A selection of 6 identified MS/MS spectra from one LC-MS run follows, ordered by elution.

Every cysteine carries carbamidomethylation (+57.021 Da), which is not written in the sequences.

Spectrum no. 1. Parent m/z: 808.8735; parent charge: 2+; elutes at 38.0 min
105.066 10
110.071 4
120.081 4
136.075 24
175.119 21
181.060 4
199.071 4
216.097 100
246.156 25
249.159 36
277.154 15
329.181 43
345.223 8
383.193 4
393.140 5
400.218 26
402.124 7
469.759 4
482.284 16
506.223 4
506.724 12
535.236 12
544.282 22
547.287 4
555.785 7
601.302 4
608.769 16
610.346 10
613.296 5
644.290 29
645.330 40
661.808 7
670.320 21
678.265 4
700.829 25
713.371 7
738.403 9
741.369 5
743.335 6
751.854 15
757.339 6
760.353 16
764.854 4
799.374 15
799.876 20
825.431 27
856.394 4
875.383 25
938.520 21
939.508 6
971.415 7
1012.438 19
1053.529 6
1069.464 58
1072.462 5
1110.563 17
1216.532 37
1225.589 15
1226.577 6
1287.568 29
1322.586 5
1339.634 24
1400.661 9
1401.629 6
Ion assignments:
immonium H 110.071
immonium F 120.081
y1 175.119
b2-NH3 199.071
b2 216.097
y2 246.156
b3 329.181
b4-NH3 383.193
b4 400.218
y9++ 506.724
y10++ 535.236
y5 544.282
b5 547.287
y11++ 608.769
y12++ 644.290
y6 645.330
y13++ 700.829
a7 713.371
b7 741.369
y7-NH3 743.335
y7 760.353
y14++ 764.854
prec-H2O++ 799.374
prec-H2O++ iso1 799.876
b8 856.394
y8 875.383
b9 971.415
y9 1012.438
y10 1069.464
b10 1072.462
y11 1216.532
y12 1287.568
y13 1400.661
Assignment: SQIAFGHDDTPNSAR as its M+1 isotope, probability 0.90
PTMs: none
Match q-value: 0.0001
Residues the ladder does not order: P11-S13

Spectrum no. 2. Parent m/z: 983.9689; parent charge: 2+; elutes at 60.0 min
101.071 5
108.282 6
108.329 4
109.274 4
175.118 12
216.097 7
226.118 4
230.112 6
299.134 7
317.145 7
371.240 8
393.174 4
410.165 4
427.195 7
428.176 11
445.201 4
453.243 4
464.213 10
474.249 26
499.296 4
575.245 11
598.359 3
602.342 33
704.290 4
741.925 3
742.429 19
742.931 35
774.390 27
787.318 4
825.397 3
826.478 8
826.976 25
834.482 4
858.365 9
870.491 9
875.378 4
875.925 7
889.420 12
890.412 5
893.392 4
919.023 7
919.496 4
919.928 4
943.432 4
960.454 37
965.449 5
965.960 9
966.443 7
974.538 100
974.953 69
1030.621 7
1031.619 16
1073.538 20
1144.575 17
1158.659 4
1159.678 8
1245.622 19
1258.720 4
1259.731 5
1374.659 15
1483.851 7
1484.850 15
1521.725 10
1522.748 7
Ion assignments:
a1 101.071
y1 175.118
b2 216.097
int TQ 230.112
b3-H2O 299.134
b3 317.145
b4-H2O 427.195
b4-NH3 428.176
b4 445.201
int STQF 464.213
y4 474.249
b5-NH3 575.245
y5 602.342
b6-NH3 704.290
y7 774.390
y15++ 825.397
y16++ 875.925
y8 889.420
b8 893.392
y9-NH3 943.432
y9 960.454
prec-NH3++ 974.953
y10 1073.538
y11 1144.575
y12 1245.622
y13 1374.659
y14 1521.725
Assignment: QSTQFETAIADGDKPAMR as its M+1 isotope, probability 0.99
PTMs: none
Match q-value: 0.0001
Residues the ladder does not order: Q1-S2, G12-D13, P15-M17

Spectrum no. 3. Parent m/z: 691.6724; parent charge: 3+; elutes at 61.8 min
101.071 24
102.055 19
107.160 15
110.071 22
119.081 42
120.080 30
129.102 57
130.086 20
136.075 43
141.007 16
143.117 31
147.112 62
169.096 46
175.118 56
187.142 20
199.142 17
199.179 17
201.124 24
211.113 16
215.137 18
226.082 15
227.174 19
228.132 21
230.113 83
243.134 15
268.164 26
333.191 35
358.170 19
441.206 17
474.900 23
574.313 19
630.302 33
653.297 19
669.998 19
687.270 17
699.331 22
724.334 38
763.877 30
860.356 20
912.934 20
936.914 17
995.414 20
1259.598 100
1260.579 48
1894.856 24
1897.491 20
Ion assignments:
immonium Q 101.071
y1-H2O 129.102
y1-NH3 130.086
y1 147.112
b2 230.113
int PAV 268.164
y2 333.191
b3 358.170
b4-H2O 441.206
y11++ 630.302
y14++ 763.877
y11 1259.598
Assignment: TQQTSPAVPTVGDARDDWK as its M+1 isotope, probability 0.90
PTMs: none
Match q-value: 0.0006
From protein: NADH dehydrogenase [ubiquinone] iron-sulfur protein 1, mitochondrial (AXG93_2423s1290, A0A176VNQ2)
Residues the ladder does not order: T1-Q2, T4-S5, P6-V8, P9-D17

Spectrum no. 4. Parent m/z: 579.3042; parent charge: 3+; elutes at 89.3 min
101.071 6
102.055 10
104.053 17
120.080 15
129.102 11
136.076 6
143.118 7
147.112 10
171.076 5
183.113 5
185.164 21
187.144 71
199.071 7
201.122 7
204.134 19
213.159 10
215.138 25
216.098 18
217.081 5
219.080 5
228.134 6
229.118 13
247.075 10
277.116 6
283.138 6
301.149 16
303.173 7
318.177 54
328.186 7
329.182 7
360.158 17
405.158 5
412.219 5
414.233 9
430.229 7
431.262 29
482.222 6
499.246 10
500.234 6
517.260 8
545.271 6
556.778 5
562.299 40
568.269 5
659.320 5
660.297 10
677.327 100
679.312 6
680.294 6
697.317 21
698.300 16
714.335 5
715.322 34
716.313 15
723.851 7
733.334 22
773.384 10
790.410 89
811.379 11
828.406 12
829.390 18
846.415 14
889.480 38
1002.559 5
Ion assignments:
immonium E 102.055
immonium M 104.053
y1-H2O 129.102
y1 147.112
int IV-CO 185.164
a2 187.144
int SE-H2O 199.071
int LD-CO 201.122
y2 204.134
int IV 213.159
b2 215.138
int NT 216.098
int SE 217.081
int DM-CO 219.080
int LN 228.134
int LD 229.118
int DM 247.075
y3-NH3 301.149
y3 318.177
int VLD 328.186
b3 329.182
int LDM 360.158
int TSSE 405.158
b4-H2O 412.219
y4-NH3 414.233
b4 430.229
y4 431.262
b5-H2O 499.246
b5-NH3 500.234
b5 517.260
y5-NH3 545.271
y5 562.299
y6-H2O 659.320
y6-NH3 660.297
y6 677.327
b7-H2O 715.322
b7-NH3 716.313
b7 733.334
y7-NH3 773.384
y7 790.410
b8-H2O 828.406
b8-NH3 829.390
b8 846.415
y8 889.480
y9 1002.559
Assignment: TLNTSSEIVLDMLNGK as its M+1 isotope, probability 0.99
PTMs: none
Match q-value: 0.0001
Residues the ladder does not order: T1-L2, S6-E7

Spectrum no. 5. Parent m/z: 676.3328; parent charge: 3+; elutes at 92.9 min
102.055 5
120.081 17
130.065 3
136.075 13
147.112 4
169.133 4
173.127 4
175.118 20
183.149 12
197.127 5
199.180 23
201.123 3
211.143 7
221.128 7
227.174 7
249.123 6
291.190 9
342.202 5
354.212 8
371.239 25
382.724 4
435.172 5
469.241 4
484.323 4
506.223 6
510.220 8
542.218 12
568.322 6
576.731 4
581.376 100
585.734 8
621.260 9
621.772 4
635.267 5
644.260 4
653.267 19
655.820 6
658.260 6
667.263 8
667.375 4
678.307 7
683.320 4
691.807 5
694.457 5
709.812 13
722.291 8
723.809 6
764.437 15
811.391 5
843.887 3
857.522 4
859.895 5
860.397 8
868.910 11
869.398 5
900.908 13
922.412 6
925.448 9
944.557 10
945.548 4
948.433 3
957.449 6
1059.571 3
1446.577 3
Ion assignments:
immonium Y 136.075
int PV-CO 169.133
y1 175.118
int IP-CO 183.149
int PV 197.127
a2 199.180
int IP 211.143
b2 227.174
y5++ 291.190
b3 342.202
y3-NH3 354.212
y3 371.239
y4 484.323
y5 581.376
y6 694.457
y7 857.522
y15-CH4SO++ 868.910
y15++ 900.908
y16-CH4SO++ 925.448
y8 944.557
y16++ 957.449
y9 1059.571
Assignment: ILDLM[Oxidation]DNVDSYIPIPVR + a calcium ion in place of two protons (+37.947 Da) (site open), probability 0.90

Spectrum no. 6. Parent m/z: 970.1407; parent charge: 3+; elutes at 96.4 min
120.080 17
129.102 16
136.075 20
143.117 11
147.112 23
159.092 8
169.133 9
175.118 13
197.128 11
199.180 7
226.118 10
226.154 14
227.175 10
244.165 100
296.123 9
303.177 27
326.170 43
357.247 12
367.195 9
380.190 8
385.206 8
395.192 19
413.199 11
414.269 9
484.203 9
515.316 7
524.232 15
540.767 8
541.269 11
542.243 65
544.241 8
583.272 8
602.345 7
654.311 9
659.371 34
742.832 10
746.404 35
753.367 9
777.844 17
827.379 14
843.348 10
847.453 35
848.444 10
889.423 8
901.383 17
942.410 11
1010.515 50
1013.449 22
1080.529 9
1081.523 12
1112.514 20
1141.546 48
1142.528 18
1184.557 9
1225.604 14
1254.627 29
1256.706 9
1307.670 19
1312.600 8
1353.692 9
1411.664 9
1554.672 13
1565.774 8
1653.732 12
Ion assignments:
immonium F 120.080
y1-H2O 129.102
immonium Y 136.075
y1 147.112
int PV-CO 169.133
int PV 197.128
y2-H2O 226.154
y2 244.165
b3-H2O 296.123
int PVE 326.170
y3 357.247
a4 385.206
b4-H2O 395.192
b4 413.199
y4 414.269
int PSPSD 484.203
y5 515.316
b5-H2O 524.232
b5 542.243
int PSPSDV 583.272
y6 602.345
y7 659.371
y8 746.404
y9 847.453
b8 901.383
y10 1010.515
y11 1141.546
y12 1254.627
y13 1353.692
b15 1554.672
b16 1653.732
Assignment: ESPVEPDFPSPSDVAVIMYTSGSTGLPK as its M+1 isotope, probability 0.99
PTMs: none
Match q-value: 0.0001
Residues the ladder does not order: E1-V4, P6-F8, P9-A15

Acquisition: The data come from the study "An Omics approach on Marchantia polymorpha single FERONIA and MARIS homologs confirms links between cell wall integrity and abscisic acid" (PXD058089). The sample originates from Marchantia polymorpha. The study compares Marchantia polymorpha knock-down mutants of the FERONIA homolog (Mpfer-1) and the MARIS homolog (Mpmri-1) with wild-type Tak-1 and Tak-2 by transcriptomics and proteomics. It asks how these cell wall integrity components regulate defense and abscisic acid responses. Sample details: run type: fraction series; material: thallus with rhizoids; pooled conditions: Tak-1, Tak-2, Mpfer-1, Mpmri-1; extract: strong cation exchange fractionation; fraction: SCX fraction 7. Digestion: trypsin. Mass spectrometer Q Exactive Plus, fragmentation HCD.